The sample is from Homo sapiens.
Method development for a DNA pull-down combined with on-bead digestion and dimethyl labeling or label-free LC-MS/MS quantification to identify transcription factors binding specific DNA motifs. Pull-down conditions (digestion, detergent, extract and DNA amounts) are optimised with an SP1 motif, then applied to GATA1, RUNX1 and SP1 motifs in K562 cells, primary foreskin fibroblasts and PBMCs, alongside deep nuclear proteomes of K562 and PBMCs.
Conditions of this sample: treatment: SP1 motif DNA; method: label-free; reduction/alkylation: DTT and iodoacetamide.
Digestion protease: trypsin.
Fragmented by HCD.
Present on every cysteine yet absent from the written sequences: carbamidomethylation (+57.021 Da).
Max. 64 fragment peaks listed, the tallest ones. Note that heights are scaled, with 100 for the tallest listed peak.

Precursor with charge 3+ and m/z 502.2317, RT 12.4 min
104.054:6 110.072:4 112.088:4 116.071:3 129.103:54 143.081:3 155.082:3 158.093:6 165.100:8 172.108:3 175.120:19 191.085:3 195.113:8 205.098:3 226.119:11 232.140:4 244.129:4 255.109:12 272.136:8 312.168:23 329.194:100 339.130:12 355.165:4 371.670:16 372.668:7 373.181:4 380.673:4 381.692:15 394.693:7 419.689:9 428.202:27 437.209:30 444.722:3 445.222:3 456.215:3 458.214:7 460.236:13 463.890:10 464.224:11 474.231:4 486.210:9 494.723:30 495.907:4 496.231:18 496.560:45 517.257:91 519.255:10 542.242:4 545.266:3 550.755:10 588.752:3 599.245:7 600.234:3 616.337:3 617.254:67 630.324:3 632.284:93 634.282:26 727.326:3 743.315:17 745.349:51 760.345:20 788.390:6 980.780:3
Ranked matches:
#1 DRTEDKQDGMPGR, probability 99%
Precursor error: -0.2 ppm
Source protein: Poly [ADP-ribose] polymerase 2 (PARP2, Q9UGN5)
Location: 60-72
Peak assignments: y1 at 175.120, y2 at 232.140, y3 at 329.194, y3^2 at 165.100, y4 at 460.236, y5 at 517.257, y6 at 632.284, y7 at 760.345, y7^2 at 380.673, y8^2 at 444.722, y12^3 at 463.890, b2 at 272.136, b3 at 373.181, b5 at 617.254, b6 at 745.349, b7^2 at 437.209, b8^2 at 494.723, b10^2 at 588.752, y1-NH3 at 158.093, y3-NH3 at 312.168, y7-NH3 at 743.315, y7-H2O^2 at 371.670, b2-NH3 at 255.109, b5-H2O at 599.245, b5-NH3 at 600.234, b7-H2O^2 at 428.202, b8-NH3^2 at 486.210, precursor-H2O^3 at 496.231, precursor-NH3^3 at 496.560, int PG at 155.082, int DK at 244.129, imm M at 104.054, imm R-NH3 at 112.088, y8^2 isotope at 445.222, y12^3 isotope at 464.224